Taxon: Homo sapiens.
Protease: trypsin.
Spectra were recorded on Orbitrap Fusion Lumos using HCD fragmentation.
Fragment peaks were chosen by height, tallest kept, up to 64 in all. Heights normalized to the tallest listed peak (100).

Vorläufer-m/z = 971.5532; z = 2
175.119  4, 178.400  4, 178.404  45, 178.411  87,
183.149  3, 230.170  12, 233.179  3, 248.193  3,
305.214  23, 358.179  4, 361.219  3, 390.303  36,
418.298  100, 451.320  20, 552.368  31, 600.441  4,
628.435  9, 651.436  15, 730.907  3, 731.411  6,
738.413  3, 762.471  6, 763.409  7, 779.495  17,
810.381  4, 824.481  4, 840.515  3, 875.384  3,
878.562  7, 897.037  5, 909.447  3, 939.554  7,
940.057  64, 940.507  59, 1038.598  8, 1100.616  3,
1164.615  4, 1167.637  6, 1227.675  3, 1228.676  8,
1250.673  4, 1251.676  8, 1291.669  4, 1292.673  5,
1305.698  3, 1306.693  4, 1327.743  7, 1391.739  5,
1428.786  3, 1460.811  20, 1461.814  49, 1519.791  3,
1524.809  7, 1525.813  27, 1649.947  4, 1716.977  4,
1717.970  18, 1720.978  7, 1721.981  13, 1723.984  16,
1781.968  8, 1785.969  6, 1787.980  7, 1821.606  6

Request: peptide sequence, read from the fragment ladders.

The uncharged mass of the precursor at m/z 971.5532 (2+) is 1941.092 Da.

The y series goes from the C-terminus, and its starting value is water plus a proton (19.018):
y1 451.320: +432.302 = K(+304.21)
y2 552.368: +101.048 = T
y3 651.436: +99.068 = V
y4 779.495: +128.059 = Q
y5 878.562: +99.067 = V
y6 1038.598: +160.036 = C(+57.02)
y7 1167.637: +129.039 = E
y 1524.809: +357.172 = a gap that this step does not resolve
Spacing between the final y ion and MH+: 417.29 = L/I with the terminal +304.21

We read the b series from the N-terminus, starting from a proton (1.007):
b1 418.298: +417.291 = L/I with the terminal +304.21
b3 628.435: +210.137 = possibly L/I + P
b 1291.669: +663.234 = a gap that this step does not resolve
MH+ minus water minus the last b ion: 632.42 = a gap that this step does not resolve

Between the cleavages of b 628.435 and y 1167.637, by the precursor mass: 147.03 = M(+15.99)

So far the sequence reads (tmtpro)-L[210.137]M(ox)EC(cam)VQVTK(tmtpro), with masses in place of the unread parts. Mass does not tell L from I, so L stands for either.

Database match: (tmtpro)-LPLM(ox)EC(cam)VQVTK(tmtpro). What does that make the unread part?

210.137 Da is PL, whose residues add up to 210.137.
The peptide's calculated mass is 1941.092 Da.

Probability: 0.99
Explained peaks: 305.21 tag ion, 358.18 int(PLM(ox)), 390.30 a1, 418.30 b1, 451.32 y1, 552.37 y2, 600.44 a3, 628.44 b3, 651.44 y3, 762.47 y4-NH3, 779.50 y4, 840.52 b5-CH4SO, 878.56 y5, 939.55 p-CH4SO++, 1038.60 y6, 1167.64 y7, 1227.68 b8-CH4SO, 1250.67 y8-CH4SO, 1291.67 b8, 1292.67 b8 isotope, 1460.81 y10-CH4SO, 1524.81 y10